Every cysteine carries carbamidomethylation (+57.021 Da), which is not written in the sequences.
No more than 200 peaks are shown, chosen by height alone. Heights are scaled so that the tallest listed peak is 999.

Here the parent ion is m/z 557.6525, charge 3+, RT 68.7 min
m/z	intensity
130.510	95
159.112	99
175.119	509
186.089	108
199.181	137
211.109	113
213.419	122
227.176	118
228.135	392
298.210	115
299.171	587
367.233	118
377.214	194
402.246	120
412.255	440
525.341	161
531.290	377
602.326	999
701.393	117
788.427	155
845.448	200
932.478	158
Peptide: INAILITSGSVAEQVR (near certain, 99%)
Chemical formula: C72H127N21O24
Calculated monoisotopic mass: 1669.9363 Da
Mass error: -0.4 ppm
Share of listed intensity explained: 88%
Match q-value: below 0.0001
From protein: Uroporphyrinogen-III synthase (NMQ05_16295, A0ACD4B4N8)
Location: 190-205
Measured neutral mass: 1669.936 Da
Order taken from the database: I1-N2, I6-T7, Q14-V15
Peaks accounted for:
  175.12 y1
  402.25 y3
  531.29 y4
  602.33 y5
  701.39 y6
  788.43 y7
  845.45 y8
  932.48 y9
  228.14 b2
  299.17 b3
  412.26 b4
  525.34 b5
  211.11 b2-NH3
  186.09 internal NA
  199.18 internal IL-CO
  227.18 internal IL
  298.21 internal AIL

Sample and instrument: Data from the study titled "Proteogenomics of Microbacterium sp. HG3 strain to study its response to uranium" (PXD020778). This one is from Microbacterium sp. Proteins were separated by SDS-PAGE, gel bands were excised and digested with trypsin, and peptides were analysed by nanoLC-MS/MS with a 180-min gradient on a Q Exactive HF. Sample conditions: strain: HG3. Digestion of the proteins employed trypsin. The instrument was Q Exactive HF.